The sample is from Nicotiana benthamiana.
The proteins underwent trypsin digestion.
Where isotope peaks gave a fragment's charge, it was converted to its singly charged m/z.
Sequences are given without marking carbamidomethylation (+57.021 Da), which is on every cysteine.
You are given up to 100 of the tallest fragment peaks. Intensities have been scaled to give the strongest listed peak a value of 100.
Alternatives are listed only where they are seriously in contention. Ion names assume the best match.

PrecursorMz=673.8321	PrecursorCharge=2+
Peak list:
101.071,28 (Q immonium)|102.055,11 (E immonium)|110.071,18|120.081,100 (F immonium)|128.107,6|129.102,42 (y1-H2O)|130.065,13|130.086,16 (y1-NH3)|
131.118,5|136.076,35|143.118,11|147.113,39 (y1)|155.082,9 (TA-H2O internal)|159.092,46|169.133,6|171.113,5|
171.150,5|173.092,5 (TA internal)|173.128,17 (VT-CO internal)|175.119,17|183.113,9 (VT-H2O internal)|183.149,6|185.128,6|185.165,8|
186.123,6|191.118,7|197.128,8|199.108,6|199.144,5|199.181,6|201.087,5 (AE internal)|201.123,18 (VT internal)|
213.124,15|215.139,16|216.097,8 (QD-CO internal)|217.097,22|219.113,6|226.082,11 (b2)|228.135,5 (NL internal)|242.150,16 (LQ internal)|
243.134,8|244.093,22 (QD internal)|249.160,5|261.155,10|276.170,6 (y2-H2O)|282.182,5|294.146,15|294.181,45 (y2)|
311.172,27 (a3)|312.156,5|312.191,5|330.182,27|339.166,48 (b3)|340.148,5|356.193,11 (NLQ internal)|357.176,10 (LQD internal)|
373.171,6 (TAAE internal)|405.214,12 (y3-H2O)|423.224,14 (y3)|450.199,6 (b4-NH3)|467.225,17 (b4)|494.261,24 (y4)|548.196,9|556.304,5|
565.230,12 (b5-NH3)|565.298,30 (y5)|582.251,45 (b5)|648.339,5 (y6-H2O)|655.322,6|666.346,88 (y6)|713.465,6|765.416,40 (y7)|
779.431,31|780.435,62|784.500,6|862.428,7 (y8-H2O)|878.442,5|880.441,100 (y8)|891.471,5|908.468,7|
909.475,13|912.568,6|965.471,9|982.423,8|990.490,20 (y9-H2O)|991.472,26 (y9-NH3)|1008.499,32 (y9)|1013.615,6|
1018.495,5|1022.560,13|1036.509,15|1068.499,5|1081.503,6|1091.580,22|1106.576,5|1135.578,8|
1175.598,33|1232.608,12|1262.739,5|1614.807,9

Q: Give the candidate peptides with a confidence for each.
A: (-17.03)-QNLQDVTAAEFK [99%]

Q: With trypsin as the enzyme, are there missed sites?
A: No, none.

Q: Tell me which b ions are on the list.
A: b2, b3, b4 and b5.

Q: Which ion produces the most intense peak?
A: m/z 120.081 is due to F immonium, that is, the immonium ion of phenylalanine.